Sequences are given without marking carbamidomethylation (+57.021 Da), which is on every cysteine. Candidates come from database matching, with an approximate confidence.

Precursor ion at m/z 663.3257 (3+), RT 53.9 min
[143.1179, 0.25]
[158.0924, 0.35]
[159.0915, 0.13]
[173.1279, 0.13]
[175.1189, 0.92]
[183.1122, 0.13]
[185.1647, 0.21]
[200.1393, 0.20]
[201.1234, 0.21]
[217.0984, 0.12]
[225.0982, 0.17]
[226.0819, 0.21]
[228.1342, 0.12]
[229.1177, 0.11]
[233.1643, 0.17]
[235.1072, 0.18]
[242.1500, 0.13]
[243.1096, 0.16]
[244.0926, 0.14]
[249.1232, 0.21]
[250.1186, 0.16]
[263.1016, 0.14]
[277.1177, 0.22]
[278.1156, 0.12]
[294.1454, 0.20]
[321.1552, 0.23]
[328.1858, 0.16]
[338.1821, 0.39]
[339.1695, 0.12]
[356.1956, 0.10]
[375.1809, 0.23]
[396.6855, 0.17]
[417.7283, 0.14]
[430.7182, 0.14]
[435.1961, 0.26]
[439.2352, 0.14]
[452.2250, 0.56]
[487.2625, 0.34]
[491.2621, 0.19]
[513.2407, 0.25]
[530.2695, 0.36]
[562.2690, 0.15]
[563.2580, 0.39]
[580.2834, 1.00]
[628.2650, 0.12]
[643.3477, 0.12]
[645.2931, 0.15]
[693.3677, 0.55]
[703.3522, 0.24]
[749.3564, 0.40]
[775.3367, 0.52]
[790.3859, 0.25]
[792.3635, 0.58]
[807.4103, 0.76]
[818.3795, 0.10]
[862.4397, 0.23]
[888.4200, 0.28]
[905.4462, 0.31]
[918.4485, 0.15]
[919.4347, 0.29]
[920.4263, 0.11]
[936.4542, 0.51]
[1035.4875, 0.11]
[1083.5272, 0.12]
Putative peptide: FDK[Carbamyl]RSDLFENLQNYR
Confidence: 0.90
Not ruled out: none
Modifications: carbamylation on K3
Bond coverage: 11 of 14
Order not fixed by the main ion series: F1-D2, K3-S5
Ions assigned: {"580.28": "y4", "175.12": "y1", "807.41": "y6", "792.36": "b6", "452.23": "y3", "693.37": "y5", "775.34": "b6-NH3", "936.45": "y7", "338.18": "y2", "563.26": "y4-NH3", "530.27": "internal DK[Carbamyl]RS", "158.09": "y1-NH3", "905.45": "b7", "919.43": "y7-NH3", "888.42": "b7-NH3", "435.20": "y3-NH3", "790.39": "y6-NH3", "321.16": "y2-NH3", "277.12": "internal FE", "201.12": "internal DL-CO", "226.08": "internal EN-H2O", "249.12": "internal FE-CO", "200.14": "internal NL-CO", "235.11": "a2", "396.69": "b6^2", "243.11": "internal QN", "250.12": "internal NY-CO", "562.27": "y4-H2O", "918.45": "y7-H2O", "244.09": "internal EN", "263.10": "b2", "242.15": "internal LQ", "278.12": "internal NY", "228.13": "internal NL", "1083.53": "y8", "339.17": "b5^2", "1035.49": "b8-NH3", "229.12": "internal DL", "356.20": "internal NLQ"}

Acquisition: The digest was prepared with trypsin. Fragmentation = HCD.